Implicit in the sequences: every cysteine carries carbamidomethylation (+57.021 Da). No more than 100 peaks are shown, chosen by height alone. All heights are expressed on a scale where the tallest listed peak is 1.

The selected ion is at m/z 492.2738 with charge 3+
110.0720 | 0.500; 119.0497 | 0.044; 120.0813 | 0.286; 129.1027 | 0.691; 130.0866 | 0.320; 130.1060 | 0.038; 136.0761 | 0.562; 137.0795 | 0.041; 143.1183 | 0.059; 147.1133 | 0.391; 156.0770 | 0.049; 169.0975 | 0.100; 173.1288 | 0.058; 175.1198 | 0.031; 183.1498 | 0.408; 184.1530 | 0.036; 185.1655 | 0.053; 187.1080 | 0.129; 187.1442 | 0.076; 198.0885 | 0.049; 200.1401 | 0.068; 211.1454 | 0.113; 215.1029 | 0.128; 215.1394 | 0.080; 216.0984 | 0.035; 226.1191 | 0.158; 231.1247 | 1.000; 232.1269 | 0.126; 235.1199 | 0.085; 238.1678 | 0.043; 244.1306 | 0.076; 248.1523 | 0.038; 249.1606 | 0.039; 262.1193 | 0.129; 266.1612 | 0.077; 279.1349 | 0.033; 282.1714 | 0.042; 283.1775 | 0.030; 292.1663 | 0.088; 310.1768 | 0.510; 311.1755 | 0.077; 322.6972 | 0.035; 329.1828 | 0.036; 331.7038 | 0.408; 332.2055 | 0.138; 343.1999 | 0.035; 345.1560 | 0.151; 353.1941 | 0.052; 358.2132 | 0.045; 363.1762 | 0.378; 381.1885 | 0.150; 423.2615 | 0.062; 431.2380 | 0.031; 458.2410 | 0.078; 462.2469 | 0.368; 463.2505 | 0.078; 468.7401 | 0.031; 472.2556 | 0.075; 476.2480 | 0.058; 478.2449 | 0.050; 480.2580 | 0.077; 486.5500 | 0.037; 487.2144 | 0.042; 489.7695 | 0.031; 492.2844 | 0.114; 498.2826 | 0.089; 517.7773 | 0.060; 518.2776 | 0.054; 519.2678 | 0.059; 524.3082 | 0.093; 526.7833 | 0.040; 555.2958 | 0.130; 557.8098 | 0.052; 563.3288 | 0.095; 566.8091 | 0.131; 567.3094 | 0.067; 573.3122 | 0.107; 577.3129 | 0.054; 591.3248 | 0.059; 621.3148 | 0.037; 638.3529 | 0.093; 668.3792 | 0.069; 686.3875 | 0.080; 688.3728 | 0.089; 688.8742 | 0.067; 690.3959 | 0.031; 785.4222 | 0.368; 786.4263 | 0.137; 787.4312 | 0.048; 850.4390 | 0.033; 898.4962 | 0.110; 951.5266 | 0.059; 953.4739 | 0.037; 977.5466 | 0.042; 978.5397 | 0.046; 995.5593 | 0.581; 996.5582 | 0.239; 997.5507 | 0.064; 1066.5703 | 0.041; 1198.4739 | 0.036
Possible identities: {"VDKHPIFNTIYK": "99%"}
Formula: C70H107N17O18 | Protein match: 2-methoxy-6-polyprenyl-1,4-benzoquinol methylase, mitochondrial (COQ5, A0A4E9DJC1) | Position in protein: 298-309 | Taxon: Gibberella zeae | Precursor neutral mass: 1473.800 Da | Order not fixed by the main ion series: none
Peak annotations: 129.1027 -> y1-H2O+, 995.5593 -> y8+, 136.0761 -> imm Y, 310.1768 -> y2+, 110.0720 -> imm H, 183.1498 -> internal PI-CO, 147.1133 -> y1+, 785.4222 -> y6+, 462.2469 -> b4-H2O+, 130.0866 -> y1-NH3+, 120.0813 -> imm F, 996.5582 -> y8+ isotope, 381.1885 -> internal DKH, 786.4263 -> y6+ isotope, 566.8091 -> y9++, 262.1193 -> internal FN, 187.1080 -> a2+, 215.1029 -> b2+, 211.1454 -> internal PI, 898.4962 -> y7+, 638.3529 -> y5+, 524.3082 -> y4+, 688.3728 -> y11++, 498.2826 -> y8++, 292.1663 -> y2-H2O+, 235.1199 -> internal HP, 215.1394 -> internal TI, 686.3875 -> internal PIFNTI, 463.2505 -> b4-H2O+ isotope, 266.1612 -> internal KH, 480.2580 -> b4+, 187.1442 -> internal TI-CO, 244.1306 -> internal DK, 472.2556 -> internal PIFN, 688.8742 -> y11++ isotope, 567.3094 -> y9++ isotope, 423.2615 -> y3+, 517.7773 -> b9-H2O++, 476.2480 -> internal IFNT, 577.3129 -> b5+, 518.2776 -> b9-H2O++ isotope, 557.8098 -> y9-H2O++, 478.2449 -> internal DKHP, 198.0885 -> internal NT-H2O, 787.4312 -> y6+ 2nd isotope, 978.5397 -> y8-NH3+, 358.2132 -> internal PIF, 238.1678 -> internal KH-CO, 977.5466 -> y8-H2O+, 137.0795 -> imm Y isotope, 526.7833 -> b9++, 130.1060 -> y1-H2O+ isotope, 184.1530 -> internal PI-CO isotope, 329.1828 -> internal NTI, 216.0984 -> internal NT, 343.1999 -> b3+, 489.7695 -> y8-NH3++, 690.3959 -> b6+

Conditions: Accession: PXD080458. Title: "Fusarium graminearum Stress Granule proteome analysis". The sample material stems from Fusarium graminearum. The peptides result from digestion with trypsin. Recorded on Q Exactive.